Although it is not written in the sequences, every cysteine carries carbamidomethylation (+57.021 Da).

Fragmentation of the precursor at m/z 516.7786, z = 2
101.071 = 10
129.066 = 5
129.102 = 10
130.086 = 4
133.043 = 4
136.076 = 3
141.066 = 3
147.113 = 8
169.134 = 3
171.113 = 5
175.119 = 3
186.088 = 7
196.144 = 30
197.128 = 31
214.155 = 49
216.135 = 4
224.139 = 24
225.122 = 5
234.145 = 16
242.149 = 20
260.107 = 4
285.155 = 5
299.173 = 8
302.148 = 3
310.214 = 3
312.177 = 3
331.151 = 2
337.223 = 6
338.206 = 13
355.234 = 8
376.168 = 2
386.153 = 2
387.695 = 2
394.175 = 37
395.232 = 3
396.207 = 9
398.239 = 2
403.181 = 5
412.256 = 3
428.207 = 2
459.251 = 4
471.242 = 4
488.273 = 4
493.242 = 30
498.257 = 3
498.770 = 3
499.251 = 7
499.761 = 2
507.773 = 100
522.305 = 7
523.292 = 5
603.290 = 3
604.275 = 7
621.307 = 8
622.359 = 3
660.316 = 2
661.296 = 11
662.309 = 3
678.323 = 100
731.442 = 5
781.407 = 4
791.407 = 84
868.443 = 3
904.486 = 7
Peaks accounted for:
a1 101.071
y1-H2O 129.102
y1-NH3 130.086
C(cam) immonium 133.043
y1 147.113
internal LG 171.113
internal GQ 186.088
a2 214.155
y2-H2O 216.135
b2-H2O 224.139
b2-NH3 225.122
y2 234.145
b2 242.149
internal VC 260.107
internal GQV 285.155
internal LGQ 299.173
y5-H2O^2+ 302.148
y6-NH3^2+ 331.151
b3-H2O 337.223
b3-NH3 338.206
b3 355.234
y3-H2O 376.168
y7-NH3^2+ 387.695
y3 394.175
b4-NH3 395.232
y7^2+ 396.207
internal LGQV 398.239
b4 412.256
y4 493.242
parent-H2O^2+ 507.773
b5-H2O 522.305
b5-NH3 523.292
y5-H2O 603.290
y5-NH3 604.275
y5 621.307
b6-NH3 622.359
y6-H2O 660.316
y6-NH3 661.296
y6 678.323
b7-H2O 781.407
y7 791.407
y8 904.486
Match: QLLGQVCSK
Estimated probability: 0.99
Next best: none
PTMs: only the fixed ones | Mass error: -0.7 ppm | Bonds covered: 8 of 8 | Observed mass: 1031.543 Da | Order not fixed by the main ion series: none

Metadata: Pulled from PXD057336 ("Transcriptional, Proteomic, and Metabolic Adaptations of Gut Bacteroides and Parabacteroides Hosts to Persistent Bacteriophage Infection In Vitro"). The digest was prepared with trypsin. Instrument = Orbitrap Exploris 480; fragmentation = HCD.